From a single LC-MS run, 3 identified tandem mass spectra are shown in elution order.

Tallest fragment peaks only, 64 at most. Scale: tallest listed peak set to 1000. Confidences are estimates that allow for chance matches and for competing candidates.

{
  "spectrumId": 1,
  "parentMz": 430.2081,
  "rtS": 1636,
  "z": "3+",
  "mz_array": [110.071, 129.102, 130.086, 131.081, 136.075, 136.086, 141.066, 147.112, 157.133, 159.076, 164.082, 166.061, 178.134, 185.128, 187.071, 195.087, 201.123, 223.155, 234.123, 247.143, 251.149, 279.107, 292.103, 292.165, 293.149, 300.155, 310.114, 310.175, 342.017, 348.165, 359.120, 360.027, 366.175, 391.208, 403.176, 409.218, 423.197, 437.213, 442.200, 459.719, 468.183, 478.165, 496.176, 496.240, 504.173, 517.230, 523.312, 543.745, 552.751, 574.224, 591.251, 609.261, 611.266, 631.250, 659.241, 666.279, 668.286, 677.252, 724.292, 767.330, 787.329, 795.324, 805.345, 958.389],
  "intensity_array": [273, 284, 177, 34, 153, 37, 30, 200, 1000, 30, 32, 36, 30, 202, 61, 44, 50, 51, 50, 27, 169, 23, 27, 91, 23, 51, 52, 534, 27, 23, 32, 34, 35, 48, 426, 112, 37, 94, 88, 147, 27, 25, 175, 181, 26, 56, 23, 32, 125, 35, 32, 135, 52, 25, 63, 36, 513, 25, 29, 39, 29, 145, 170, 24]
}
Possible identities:
  ALADLHGDGEYK (almost certain, 99%)
Peak identities: 110.071 (imm(H)), 129.102 (y1-H2O), 130.086 (y1-NH3), 136.075 (imm(Y)), 147.112 (y1), 157.133 (a2), 159.076 (internal AD-CO), 185.128 (b2), 187.071 (internal AD), 195.087 (internal HG), 223.155 (internal LH-CO), 251.149 (internal LH), 292.165 (y2-H2O), 293.149 (y2-NH3), 300.155 (internal LAD), 310.114 (internal HGD), 310.175 (y2), 359.120 (internal GDGE), 366.175 (internal DLH), 403.176 (y7 2+), 423.197 (internal DLHG), 437.213 (internal ADLH), 459.719 (y8 2+), 496.240 (y4), 517.230 (y9 2+), 543.745 (y10-H2O 2+), 552.751 (y10 2+), 611.266 (y5), 668.286 (y6), 787.329 (y7-H2O), 805.345 (y7)

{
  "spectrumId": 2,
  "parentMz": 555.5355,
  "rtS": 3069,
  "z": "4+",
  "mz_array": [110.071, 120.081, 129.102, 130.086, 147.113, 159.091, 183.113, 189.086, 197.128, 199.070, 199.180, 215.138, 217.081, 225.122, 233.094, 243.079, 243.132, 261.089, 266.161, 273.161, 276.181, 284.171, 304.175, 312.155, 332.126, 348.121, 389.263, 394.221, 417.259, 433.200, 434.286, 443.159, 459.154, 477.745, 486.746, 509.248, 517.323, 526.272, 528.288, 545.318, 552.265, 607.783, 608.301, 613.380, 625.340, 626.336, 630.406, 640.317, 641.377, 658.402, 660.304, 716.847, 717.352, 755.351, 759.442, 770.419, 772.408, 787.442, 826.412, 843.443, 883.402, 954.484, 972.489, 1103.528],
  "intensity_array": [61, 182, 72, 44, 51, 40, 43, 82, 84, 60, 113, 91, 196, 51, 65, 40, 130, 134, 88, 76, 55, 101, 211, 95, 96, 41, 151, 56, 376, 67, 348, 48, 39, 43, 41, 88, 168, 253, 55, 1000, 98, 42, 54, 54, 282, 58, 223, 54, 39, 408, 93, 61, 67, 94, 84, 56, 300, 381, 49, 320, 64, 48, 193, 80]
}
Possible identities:
  RFLQLELSEMEAFVNQHK (almost certain, 99%)
Peak identities: 110.071 (imm(H)), 120.081 (imm(F)), 129.102 (y1-H2O), 130.086 (y1-NH3), 147.113 (y1), 189.086 (internal SE-CO), 199.070 (internal SE-H2O), 215.138 (internal LE-CO), 217.081 (internal SE), 225.122 (internal LE-H2O), 233.094 (internal EM-CO), 243.079 (internal EM-H2O), 243.132 (internal LE), 261.089 (internal EM), 266.161 (y2-H2O), 273.161 (b4 2+), 276.181 (a2), 284.171 (y2), 304.175 (b2), 332.126 (internal MEA), 348.121 (internal SEM), 389.263 (a3), 394.221 (y3-H2O), 417.259 (b3), 477.745 (y8-H2O 2+), 486.746 (y8 2+), 509.248 (y4-NH3), 517.323 (a4), 526.272 (y4), 528.288 (b4-NH3), 545.318 (b4), 552.265 (y9 2+), 607.783 (y10-H2O 2+), 625.340 (y5), 630.406 (a5), 641.377 (b5-NH3), 658.402 (b5), 660.304 (y11 2+), 716.847 (y12 2+), 717.352 (y12 2+ 13C), 770.419 (b6-NH3), 772.408 (y6), 787.442 (b6), 826.412 (y7-NH3), 843.443 (y7), 954.484 (y8-H2O), 972.489 (y8), 1103.528 (y9)

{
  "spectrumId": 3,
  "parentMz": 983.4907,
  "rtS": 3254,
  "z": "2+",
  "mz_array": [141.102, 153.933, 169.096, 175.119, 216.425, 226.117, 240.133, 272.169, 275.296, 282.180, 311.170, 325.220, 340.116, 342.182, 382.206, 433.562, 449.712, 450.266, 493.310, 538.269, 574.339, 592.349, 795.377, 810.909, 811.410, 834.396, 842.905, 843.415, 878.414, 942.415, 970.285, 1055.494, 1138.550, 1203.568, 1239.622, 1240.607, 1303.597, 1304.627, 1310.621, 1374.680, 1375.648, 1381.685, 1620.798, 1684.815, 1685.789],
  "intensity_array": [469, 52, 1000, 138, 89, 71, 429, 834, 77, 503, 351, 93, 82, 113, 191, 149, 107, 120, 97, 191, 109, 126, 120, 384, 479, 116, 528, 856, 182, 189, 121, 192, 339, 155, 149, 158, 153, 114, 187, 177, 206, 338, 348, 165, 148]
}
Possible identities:
  PALPAAAATFLM(ox)EQHEPR (almost certain, 99%)
Peak identities: 141.102 (a2), 169.096 (b2), 175.119 (y1), 240.133 (internal PAA), 272.169 (y2), 282.180 (b3), 311.170 (internal PAAA), 382.206 (internal PAAAA), 450.266 (b5), 538.269 (y4), 574.339 (b7-H2O), 592.349 (b7), 795.377 (y6), 810.909 (y15-CH4SO 2+), 811.410 (y15-CH4SO 2+ 13C), 834.396 (y15-NH3 2+), 842.905 (y15 2+), 878.414 (y7-CH4SO), 942.415 (y7), 1055.494 (y8), 1303.597 (y10), 1381.685 (y12-CH4SO), 1620.798 (y15-CH4SO), 1684.815 (y15)

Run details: Taxon: Homo sapiens. The technique used to fragment the peptides was HCD.